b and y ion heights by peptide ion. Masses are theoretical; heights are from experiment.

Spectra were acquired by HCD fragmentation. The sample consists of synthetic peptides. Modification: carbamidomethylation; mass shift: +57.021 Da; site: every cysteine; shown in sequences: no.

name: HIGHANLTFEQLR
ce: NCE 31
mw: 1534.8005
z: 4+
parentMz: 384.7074
x: [175.119,223.119,251.150,258.638,282.152,288.203,315.659,372.201,416.262,422.725,445.231,516.268,545.304,630.311,692.373,743.395,793.420,844.442]
relInt: [459,103,80,92,23,299,999,276,390,138,69,57,241,126,46,46,23,34]
ion: ["y1","b4++","b2","b5++","b8+++","y2","b6++","b7++","y3","b8++","b4","b5","y4","b6","y5","b7","y6","b8"]

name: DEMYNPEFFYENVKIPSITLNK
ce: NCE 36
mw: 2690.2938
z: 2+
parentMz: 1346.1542
x: [147.113,245.077,261.156,374.240,376.117,475.287,539.181,588.372,653.224,675.404,750.276,772.456,833.464,879.319,885.540,906.998,1013.635,1020.046,1077.068,1112.704,1173.456,1226.747,1355.789,1518.853]
relInt: [40,609,280,140,569,280,130,50,80,50,20,999,10,30,150,30,120,160,30,30,30,50,30,10]
ion: ["y1","b2","y2","y3","b3","y4","b4","y5","b5","y6","b6","y7","y14++","b7","y8","y15++","y9","y17++","y18++","y10","b9","y11","y12","y13"]

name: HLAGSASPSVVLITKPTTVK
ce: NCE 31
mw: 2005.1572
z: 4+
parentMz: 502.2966
x: [147.113,246.181,251.150,273.168,312.659,322.187,347.229,379.209,461.625,466.241,490.636,500.824,537.278,545.329,550.358,599.892,624.310,643.408,673.424,691.935,735.451,774.472,887.556,1000.640,1099.708]
relInt: [270,30,539,40,220,90,40,140,310,380,40,40,999,529,90,70,290,230,60,500,50,200,150,210,90]
ion: ["y1","y2","b2","y5++","b7++","b3","y3","b4","y13+++","b5","y14+++","y9++","b6","y5","y10++","y11++","b7","y12++","y6","y13++","y14++","y7","y8","y9","y10"]

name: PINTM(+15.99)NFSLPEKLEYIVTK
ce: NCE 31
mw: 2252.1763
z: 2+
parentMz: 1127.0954
x: [147.113,211.144,248.160,325.187,347.229,426.235,460.313,573.270,623.376,687.313,710.408,751.390,752.419,815.911,834.381,865.503,897.443,921.413,953.985,965.006,993.598,1003.519,1022.027,1034.498,1122.641,1219.693,1260.593,1332.777,1388.688,1419.809,1566.878,1630.815,1680.921,1827.956,1906.962,1929.004]
relInt: [110,160,440,400,450,180,200,110,210,140,30,40,160,120,160,100,90,110,40,50,110,50,270,240,30,999,50,170,30,330,140,50,160,30,30,40]
ion: ["y1","b2","y2","b3","y3","b4","y4","b5","y5","b6","y12++","b13++","y6","b14++","b7","y7","b15++","b8","b16++","y16++","y8","b17++","y17++","b9","y9","y10","b11","y11","b12","y12","y13","b14","y14","y15","b16","y16"]

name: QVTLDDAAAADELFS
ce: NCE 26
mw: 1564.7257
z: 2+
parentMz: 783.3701
x: [106.050,228.134,253.118,329.182,366.202,743.357,814.394,885.431,956.468,1071.495,1200.538,1313.622]
relInt: [46,108,999,77,77,154,369,369,415,215,860,277]
ion: ["y1","b2","y2","b3","y3","b7","b8","b9","b10","b11","b12","b13"]

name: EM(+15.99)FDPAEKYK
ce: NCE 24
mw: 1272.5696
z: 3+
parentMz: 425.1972
x: [147.113,277.085,310.176,319.679,368.205,425.719,438.271,499.253,539.181,567.314,572.771,638.351,735.404,850.430]
relInt: [20,30,30,10,999,180,30,380,40,100,20,80,180,10]
ion: ["y1","b2","y2","y5++","y6++","y7++","y3","y8++","b4","y4","y9++","y5","y6","y7"]

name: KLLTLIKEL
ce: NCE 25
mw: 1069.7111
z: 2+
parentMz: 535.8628
x: [132.102,242.186,355.270,389.239,456.318,470.315,502.324,569.402,615.408,682.486,716.455,810.581,829.539,939.624,942.623]
relInt: [232,290,244,465,163,999,198,256,116,604,325,372,720,58,383]
ion: ["y1","b2","b3","y3","b4","b8++","y4","b5","y5","b6","y6","b7","y7","b8","y8"]

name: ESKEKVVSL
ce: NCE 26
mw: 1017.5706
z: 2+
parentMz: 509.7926
x: [132.102,217.082,219.134,318.202,345.177,400.729,401.755,417.271,444.245,445.271,474.219,545.366,602.314,674.408,701.383,800.451,802.503,887.483]
relInt: [140,40,999,110,30,50,250,20,200,509,40,100,40,210,130,420,120,80]
ion: ["y1","b2","y2","y3","b3","b7++","y7++","y4","b8++","y8++","b4","y5","b5","y6","b6","b7","y7","b8"]

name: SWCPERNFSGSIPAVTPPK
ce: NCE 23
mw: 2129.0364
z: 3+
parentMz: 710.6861
x: [274.119,341.218,355.216,411.758,434.149,442.266,539.232,541.334,582.748,611.259,612.372,654.775,709.424,735.907,822.508,848.954,895.420,909.540,928.970,930.389,966.562,1053.594,1077.457,1308.543,1421.627]
relInt: [290,170,360,20,180,30,50,20,70,30,20,150,999,20,30,779,20,30,509,20,110,80,20,60,90]
ion: ["b2","y3","y7++","y8++","b3","y4","b8++","y5","b9++","b10++","y6","b11++","y7","y14++","y8","y16++","b16++","y9","y17++","b7","y10","y11","b8","b11","b12"]

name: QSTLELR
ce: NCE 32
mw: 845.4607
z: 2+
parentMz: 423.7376
x: [175.119,216.098,265.668,288.203,316.192,417.246,530.330,631.377,718.409]
relInt: [390,70,40,979,10,999,579,629,330]
ion: ["y1","b2","y4++","y2","y5++","y3","y4","y5","y6"]

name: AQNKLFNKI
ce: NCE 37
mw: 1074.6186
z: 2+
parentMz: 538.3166
x: [132.102,200.103,260.197,261.158,314.146,374.240,442.241,521.308,555.325,634.392,702.393,762.487,816.436,876.530]
relInt: [124,999,505,216,165,216,155,340,330,155,196,113,103,288]
ion: ["y1","b2","y2","y4++","b3","y3","b4","y4","b5","y5","b6","y6","b7","y7"]

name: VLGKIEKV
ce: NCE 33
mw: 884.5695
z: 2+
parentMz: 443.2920
x: [118.086,213.160,246.181,270.181,308.705,337.216,375.224,384.753,393.758,398.276,488.308,511.360,616.403,640.403,673.424,768.498,786.508]
relInt: [80,220,220,30,30,120,190,20,360,40,190,70,70,60,999,50,539]
ion: ["y1","b2","y2","b3","y5++","y6++","y3","b7++","y7++","b4","y4","b5","y5","b6","y6","b7","y7"]

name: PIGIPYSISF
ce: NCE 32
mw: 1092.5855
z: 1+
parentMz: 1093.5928
x: [211.144,253.118,268.166,381.250,453.234,478.302,641.366,713.350,728.398,841.482,883.456,928.514]
relInt: [633,383,682,583,117,133,566,799,999,699,67,233]
ion: ["b2","y2","b3","b4","y4","b5","b6","y6","b7","b8","y8","b9"]